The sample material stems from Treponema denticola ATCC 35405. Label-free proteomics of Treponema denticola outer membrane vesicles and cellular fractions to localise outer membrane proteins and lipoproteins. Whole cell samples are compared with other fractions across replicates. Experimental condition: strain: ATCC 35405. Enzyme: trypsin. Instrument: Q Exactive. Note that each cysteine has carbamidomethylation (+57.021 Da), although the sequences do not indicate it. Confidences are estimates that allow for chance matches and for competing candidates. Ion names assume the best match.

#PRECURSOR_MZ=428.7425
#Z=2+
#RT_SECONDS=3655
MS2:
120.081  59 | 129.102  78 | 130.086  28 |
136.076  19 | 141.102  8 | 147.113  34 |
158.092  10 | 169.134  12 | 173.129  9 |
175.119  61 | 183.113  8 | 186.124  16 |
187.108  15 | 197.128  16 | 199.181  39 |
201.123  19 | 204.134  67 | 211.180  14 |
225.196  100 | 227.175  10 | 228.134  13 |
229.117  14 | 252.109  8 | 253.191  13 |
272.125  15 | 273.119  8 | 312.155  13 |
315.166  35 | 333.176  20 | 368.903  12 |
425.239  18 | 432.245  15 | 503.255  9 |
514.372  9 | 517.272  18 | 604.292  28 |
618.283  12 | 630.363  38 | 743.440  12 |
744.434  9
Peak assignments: y1 +K = 147.113, y2 +G = 204.134, y3 +E = 333.176, y4 +V = 432.245, y6 +GD = 604.292, b2 +(+26)-LL = 253.191, b4 +GD = 425.239, y1-H2O = 129.102, y1-NH3 = 130.086, y2-H2O = 186.124, y2-NH3 = 187.108, y3-H2O = 315.166, a2 = 225.196, internal GDV = 272.125
First choice: (+26)-LLGDVEGK
Posterior probability: 90%
Error: +0.3 ppm | Share of listed intensity explained: 51% | Backbone bonds with an ion: 5 of 7 | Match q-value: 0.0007 | Protein: ribose-phosphate diphosphokinase (prs, Q73J53) | Position in protein: 291-298 | Neutral mass: 855.470 Da